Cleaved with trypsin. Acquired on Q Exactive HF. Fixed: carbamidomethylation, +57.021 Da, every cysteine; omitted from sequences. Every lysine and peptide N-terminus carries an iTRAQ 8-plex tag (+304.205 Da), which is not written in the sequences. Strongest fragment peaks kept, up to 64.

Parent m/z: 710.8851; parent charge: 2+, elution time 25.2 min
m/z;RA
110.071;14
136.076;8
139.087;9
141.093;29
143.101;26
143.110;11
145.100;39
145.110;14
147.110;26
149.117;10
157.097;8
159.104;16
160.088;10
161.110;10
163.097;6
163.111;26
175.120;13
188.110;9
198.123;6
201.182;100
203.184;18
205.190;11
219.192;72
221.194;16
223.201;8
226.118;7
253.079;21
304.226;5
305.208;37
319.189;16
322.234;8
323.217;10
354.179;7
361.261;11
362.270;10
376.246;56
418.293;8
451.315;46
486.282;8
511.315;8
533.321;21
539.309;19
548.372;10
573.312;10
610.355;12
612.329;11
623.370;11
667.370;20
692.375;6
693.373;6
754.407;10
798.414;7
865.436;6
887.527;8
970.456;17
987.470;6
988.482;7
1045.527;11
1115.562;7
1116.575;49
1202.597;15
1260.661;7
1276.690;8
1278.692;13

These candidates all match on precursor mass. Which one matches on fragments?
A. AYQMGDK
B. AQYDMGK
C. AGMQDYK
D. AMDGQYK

(A)

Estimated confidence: 95%
Peak identities: 136.08 (immonium Y); 376.25 (b1); 451.32 (y1); 511.32 (a2); 539.31 (b2); 623.37 (y3); 667.37 (b3); 754.41 (y4); 798.41 (b4); 865.44 (y5-17); 970.46 (b6); 1045.53 (y6)